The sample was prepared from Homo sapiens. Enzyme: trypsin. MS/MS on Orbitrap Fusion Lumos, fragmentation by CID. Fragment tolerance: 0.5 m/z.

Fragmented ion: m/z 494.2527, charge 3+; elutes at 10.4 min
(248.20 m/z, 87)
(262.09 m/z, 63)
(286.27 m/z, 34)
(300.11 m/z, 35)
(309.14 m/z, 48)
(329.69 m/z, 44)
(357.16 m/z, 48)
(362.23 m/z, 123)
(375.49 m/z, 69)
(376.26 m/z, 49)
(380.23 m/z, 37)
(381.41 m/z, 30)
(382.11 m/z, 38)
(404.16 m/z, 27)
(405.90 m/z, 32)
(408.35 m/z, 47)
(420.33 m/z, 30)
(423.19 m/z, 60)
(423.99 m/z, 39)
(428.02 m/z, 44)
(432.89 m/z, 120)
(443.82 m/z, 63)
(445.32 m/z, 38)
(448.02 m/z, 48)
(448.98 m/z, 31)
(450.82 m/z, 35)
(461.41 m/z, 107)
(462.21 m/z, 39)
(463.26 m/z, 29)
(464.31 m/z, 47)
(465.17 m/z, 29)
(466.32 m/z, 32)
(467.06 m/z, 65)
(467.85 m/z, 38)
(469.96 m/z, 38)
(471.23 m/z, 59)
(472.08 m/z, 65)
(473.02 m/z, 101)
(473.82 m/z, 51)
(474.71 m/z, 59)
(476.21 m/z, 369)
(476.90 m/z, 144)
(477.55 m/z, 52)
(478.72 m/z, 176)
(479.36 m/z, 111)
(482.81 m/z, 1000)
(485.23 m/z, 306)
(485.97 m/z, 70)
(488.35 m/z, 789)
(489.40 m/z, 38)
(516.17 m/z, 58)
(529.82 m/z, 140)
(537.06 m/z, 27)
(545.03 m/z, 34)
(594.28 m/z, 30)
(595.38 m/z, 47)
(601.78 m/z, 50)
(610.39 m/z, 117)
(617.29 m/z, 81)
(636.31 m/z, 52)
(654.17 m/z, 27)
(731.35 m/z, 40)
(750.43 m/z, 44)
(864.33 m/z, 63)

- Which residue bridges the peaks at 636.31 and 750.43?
  Delta = 114.12; match: asparagine (N) (residue mass 114.04).

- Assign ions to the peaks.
  262.09 [y2 +SR]; 636.31 [y5 +M[Oxidation]NL]; 750.43 [y6 +N]; 864.33 [y7 +N]; 432.89 [y7++]; 482.81 [y8++ +T]; 445.32 [b2 +[TMT6plex]-TN]; 516.17 [b3 +A]; 617.29 [b4 +T]; 731.35 [b5 +N]; 610.39 [b9++]

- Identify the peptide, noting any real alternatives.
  {"[TMT6plex]-TNATNNM[Oxidation]NLSR": 0.99}

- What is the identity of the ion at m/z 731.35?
  The ion at m/z 731.35 is b5, corresponding to the first 5 residues (TNATN), charge 1+.

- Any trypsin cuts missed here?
  Missed cleavages: none.